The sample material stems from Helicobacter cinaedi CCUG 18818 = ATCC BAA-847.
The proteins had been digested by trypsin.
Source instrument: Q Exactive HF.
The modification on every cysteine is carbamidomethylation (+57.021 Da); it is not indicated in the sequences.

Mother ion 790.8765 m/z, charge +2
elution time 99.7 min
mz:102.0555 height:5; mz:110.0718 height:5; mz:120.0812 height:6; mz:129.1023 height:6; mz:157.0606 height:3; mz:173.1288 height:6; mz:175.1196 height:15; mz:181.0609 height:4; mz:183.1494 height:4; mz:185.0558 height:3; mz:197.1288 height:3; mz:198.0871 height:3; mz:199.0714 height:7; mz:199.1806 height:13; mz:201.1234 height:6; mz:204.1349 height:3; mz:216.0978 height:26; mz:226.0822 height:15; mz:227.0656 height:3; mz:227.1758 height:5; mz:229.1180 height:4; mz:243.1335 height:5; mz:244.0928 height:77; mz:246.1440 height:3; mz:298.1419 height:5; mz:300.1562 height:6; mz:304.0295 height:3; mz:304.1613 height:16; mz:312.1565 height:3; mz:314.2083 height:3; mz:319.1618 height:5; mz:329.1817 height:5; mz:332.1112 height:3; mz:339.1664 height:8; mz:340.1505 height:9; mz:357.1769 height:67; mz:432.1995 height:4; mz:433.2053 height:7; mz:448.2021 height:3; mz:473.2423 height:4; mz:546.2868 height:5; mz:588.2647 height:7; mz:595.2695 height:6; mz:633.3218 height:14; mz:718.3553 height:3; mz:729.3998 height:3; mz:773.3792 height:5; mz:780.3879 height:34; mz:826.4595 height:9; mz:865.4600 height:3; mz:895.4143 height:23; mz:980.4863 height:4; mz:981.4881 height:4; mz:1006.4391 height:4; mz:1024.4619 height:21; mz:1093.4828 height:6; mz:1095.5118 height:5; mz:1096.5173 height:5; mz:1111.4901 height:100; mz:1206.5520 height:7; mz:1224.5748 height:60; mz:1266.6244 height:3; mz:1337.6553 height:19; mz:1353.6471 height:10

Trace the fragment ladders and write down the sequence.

Precursor record: m/z 790.8765 | charge 2+ | neutral mass 1579.738 Da.

y ions in order from the C-terminus, measured from water plus a proton (19.018):
y1 175.1196: +156.1018 = R
y2 304.1613: +129.0417 = E
y3 433.2053: +129.0440 = E
y4 546.2868: +113.0815 = L/I
y5 633.3218: +87.0350 = S
y6 780.3879: +147.0661 = F
y7 895.4143: +115.0264 = D
y8 1024.4619: +129.0476 = E
y9 1111.4901: +87.0282 = S
y10 1224.5748: +113.0847 = L/I
y11 1337.6553: +113.0805 = L/I
From the last y ion to the whole peptide (MH+): 243.09 = tentatively D + Q, or E + N, or G + W, order unknown

b series read N-terminus first; origin at a proton (1.007):
b2 244.0928: +243.0855 = tentatively D + Q, or E + N, or G + W, order unknown
b3 357.1769: +113.0841 = L/I

Putting the steps together: {243.0855}LLSEDFSLEER. This is not a full sequence. Leu and Ile weigh the same, so both are written L.

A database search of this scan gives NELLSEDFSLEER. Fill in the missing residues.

243.0855 Da is NE, whose residues add up to 243.086.
Calculated mass 1579.737 Da; observed 1579.738 Da.

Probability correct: 99%
What each peak is: 1111.4901 (y9), 244.0928 (b2), 357.1769 (b3), 1224.5748 (y10), 780.3879 (y6), 216.0978 (a2), 895.4143 (y7), 1024.4619 (y8), 1337.6553 (y11), 304.1613 (y2), 226.0822 (b2-H2O), 175.1196 (y1), 633.3218 (y5), 199.1806 (internal LL-CO), 340.1505 (b3-NH3), 339.1664 (b3-H2O), 1206.5520 (y10-H2O), 433.2053 (y3), 201.1234 (internal LS), 1093.4828 (y9-H2O), 173.1288 (internal LS-CO), 120.0812 (imm. F), 102.0555 (imm. E), 546.2868 (y4), 227.1758 (internal LL), 329.1817 (a3), 243.1335 (internal EL), 1006.4391 (y8-H2O), 227.0656 (b2-NH3), 332.1112 (internal SED), 314.2083 (internal LLS)